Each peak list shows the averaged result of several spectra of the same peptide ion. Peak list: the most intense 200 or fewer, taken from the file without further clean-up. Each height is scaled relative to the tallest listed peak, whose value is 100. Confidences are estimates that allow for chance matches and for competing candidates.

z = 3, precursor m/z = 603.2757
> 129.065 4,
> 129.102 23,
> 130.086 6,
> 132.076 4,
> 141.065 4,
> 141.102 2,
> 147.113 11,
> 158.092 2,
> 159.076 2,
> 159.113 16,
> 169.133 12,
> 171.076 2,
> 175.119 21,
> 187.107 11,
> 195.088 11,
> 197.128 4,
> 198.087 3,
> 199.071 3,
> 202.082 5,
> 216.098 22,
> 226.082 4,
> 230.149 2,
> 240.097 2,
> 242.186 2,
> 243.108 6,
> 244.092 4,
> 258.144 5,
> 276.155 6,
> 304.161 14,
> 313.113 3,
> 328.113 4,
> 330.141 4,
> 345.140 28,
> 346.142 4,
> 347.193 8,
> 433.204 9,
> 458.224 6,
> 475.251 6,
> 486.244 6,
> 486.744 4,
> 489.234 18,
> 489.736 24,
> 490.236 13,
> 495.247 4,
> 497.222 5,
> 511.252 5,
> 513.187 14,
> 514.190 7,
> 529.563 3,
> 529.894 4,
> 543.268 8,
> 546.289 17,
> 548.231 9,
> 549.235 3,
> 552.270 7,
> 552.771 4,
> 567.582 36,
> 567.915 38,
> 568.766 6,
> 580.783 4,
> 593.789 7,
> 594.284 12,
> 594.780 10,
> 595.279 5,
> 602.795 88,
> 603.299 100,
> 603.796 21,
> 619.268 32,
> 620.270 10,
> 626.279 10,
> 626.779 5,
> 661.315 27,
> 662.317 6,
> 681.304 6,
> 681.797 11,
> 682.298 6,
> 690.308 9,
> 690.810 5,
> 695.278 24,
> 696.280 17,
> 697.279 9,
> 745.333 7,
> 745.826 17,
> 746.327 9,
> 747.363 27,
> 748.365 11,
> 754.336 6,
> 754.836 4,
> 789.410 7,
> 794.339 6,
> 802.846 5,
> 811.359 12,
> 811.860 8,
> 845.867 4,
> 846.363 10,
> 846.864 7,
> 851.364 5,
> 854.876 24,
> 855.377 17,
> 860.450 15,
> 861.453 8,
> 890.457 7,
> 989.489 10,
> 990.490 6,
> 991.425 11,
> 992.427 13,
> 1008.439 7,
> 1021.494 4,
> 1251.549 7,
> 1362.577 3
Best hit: VSNQQDDMTKN(+0.98)AQAEK, 0.99
Chemical formula: C71H118N22O31S | Monoisotopic mass: 1806.8054 Da | Intensity explained: 31% | From protein: Translation initiation factor IF-2 (infB, P0A705) | Protein positions: 158-173 | Order not shown by the fragments: none
Peak annotations:
  661.315 y6
  854.876 y15²⁺
  129.102 y1-H2O
  855.377 y15²⁺ M+1
  546.289 y5
  745.826 y13-NH3²⁺
  159.113 a2
  811.359 y14²⁺
  681.797 y12-NH3²⁺
  187.107 b2
  147.113 y1
  846.363 y15-NH3²⁺
  626.279 y11²⁺
  690.308 y12²⁺
  746.327 y13-NH3²⁺ M+1
  347.193 y3
  811.860 y14²⁺ M+1
  1251.549 y11
  745.333 y13-H2O²⁺
  890.457 y8
  789.410 y7
  846.864 y15-NH3²⁺ M+1
  754.336 y13²⁺
  662.317 y6 M+1
  681.304 y12-H2O²⁺
  458.224 y4-NH3
  475.251 y4
  276.155 y2
  568.766 y10²⁺
  682.298 y12-NH3²⁺ M+1
  130.086 y1-NH3
  626.779 y11²⁺ M+1
  511.252 y9²⁺
  802.846 y14-NH3²⁺
  690.810 y12²⁺ M+1
  258.144 y2-H2O
  1021.494 y9
  754.836 y13²⁺ M+1
  330.141 SNQ internal
  845.867 y15-H2O²⁺
  1362.577 y12-NH3

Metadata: The sample is from Escherichia coli. How were the ions fragmented? By HCD.